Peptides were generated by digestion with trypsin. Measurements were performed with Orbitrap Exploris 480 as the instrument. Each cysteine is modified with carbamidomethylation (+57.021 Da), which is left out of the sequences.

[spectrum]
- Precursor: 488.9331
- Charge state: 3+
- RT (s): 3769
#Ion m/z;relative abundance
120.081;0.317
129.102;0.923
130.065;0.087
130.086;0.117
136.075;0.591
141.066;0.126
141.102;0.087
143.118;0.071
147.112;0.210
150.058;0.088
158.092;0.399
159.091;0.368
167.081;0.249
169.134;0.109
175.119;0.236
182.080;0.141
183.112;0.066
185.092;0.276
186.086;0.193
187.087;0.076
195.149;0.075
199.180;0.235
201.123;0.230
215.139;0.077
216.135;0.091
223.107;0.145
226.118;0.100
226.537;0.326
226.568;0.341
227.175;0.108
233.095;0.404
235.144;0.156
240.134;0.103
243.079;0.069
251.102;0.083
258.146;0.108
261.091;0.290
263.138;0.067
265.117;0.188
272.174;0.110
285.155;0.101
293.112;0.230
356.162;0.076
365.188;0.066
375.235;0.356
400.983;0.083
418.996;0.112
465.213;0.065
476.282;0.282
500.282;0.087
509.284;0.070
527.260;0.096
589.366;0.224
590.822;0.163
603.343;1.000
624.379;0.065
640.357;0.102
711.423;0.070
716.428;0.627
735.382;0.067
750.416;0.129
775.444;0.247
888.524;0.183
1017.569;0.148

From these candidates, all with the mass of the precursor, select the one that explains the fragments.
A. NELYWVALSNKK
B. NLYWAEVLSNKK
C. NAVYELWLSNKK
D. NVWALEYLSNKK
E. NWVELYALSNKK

Answer: C

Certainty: 99%
What each peak is:
129.10 → y_1-H2O
130.09 → y_1-NH3
136.08 → imm. Y
147.11 → y_1
158.09 → a_2
159.09 → imm. W
186.09 → b_2
285.16 → b_3
476.28 → y_4
500.28 → y_8-H2O++
509.28 → y_8++
589.37 → y_5
590.82 → y_9++
640.36 → y_10++
775.44 → y_6
888.52 → y_7
1017.57 → y_8